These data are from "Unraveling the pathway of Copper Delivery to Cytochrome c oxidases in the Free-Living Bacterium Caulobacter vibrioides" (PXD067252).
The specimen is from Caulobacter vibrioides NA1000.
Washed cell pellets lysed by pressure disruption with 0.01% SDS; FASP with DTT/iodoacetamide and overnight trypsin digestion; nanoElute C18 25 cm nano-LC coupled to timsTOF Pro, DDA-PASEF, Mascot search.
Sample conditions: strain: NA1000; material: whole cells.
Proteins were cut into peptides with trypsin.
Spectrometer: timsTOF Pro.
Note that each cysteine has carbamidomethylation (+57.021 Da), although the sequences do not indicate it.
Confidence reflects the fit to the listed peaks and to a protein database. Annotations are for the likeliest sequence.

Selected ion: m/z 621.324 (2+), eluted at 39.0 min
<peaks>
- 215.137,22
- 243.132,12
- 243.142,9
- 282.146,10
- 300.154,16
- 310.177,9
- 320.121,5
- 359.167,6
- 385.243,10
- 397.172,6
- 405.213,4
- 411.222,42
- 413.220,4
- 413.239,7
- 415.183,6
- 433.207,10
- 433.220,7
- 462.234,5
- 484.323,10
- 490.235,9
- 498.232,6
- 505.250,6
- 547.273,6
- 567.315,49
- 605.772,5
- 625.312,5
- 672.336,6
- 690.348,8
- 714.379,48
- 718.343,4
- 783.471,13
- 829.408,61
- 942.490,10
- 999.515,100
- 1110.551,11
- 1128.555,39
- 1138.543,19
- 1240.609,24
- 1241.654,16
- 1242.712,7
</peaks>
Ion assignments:
y2 310.177
y3 411.222
y5 567.315
y6 714.379
y7 829.408
y8 942.490
y9 999.515
y10 1128.555
b2 243.132
b3 300.154
b4 413.239
y10-H2O 1110.551
b3-H2O 282.146
a2 215.137
a4 385.243
int. DFG 320.121
int. FGVT 405.213
int. EGLD 415.183
int. GLDF 433.207
Ranked matches:
1. LEGLDFGVTYK - 0.99
Modifications: none; Molecular formula: C58H88N12O18; Backbone bonds with an ion: 8 of 10; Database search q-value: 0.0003; Taxon: Caulobacter vibrioides; Peptide ends: one end was not made by the enzyme; Residues the ladder does not order: G7-V8, Y10-K11